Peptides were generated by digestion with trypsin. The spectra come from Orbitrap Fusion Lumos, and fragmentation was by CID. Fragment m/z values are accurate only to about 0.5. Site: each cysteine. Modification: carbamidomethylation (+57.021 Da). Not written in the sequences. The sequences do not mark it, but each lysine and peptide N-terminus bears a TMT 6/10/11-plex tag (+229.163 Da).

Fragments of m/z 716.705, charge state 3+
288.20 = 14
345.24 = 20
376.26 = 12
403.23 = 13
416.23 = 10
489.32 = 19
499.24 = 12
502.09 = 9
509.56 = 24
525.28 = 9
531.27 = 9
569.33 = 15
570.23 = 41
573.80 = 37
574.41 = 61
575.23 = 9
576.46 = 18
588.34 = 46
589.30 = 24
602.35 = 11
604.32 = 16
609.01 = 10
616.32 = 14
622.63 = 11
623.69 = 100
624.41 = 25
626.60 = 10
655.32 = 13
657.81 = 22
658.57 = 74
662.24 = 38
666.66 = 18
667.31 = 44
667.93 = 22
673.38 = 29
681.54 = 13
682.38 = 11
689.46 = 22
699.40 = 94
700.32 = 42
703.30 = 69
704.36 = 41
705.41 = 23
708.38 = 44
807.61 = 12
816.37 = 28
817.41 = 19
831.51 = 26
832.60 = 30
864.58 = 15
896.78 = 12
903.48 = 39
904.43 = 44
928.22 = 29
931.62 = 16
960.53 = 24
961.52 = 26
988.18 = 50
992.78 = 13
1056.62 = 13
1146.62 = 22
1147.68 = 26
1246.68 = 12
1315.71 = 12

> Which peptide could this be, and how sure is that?
LYDPIEGEVSIDGQDIR, 0.99

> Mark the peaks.
* 288.20 = y2
* 403.23 = y3
* 502.09 = y9^2
* 531.27 = y4
* 573.80 = b8^2
* 588.34 = y5
* 589.30 = y5 isotope
* 623.69 = b9^2
* 667.31 = b10^2
* 703.30 = y6
* 704.36 = y6 isotope
* 816.37 = y7
* 831.51 = b5
* 864.58 = b14-H2O^2
* 903.48 = y8 or y16^2
* 960.53 = b6
* 1146.62 = b8

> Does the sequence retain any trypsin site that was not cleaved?
Count: 0.